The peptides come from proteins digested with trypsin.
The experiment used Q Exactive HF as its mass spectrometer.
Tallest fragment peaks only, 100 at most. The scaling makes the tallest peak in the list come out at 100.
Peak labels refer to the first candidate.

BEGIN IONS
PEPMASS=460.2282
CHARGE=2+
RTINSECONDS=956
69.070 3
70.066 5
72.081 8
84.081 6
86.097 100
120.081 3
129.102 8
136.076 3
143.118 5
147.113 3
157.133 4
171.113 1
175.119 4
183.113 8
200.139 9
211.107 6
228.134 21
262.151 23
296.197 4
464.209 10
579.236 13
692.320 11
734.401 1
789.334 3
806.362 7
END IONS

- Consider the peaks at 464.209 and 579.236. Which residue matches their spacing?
  The gap is 115.027, which matches aspartate (D), residue mass 115.027.

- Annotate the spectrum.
  175.119 y1 +R; 262.151 y2 +S; 464.209 y4 +SD; 579.236 y5 +D; 692.320 y6 +I; 806.362 y7 +N; 228.134 b2 +IN; 789.334 y7-NH3; 211.107 b2-NH3; 200.139 a2; 86.097 imm. L/I

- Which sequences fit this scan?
  INIDSDSR - 99%

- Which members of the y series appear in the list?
  y1, y2, y4, y5, y6 and y7.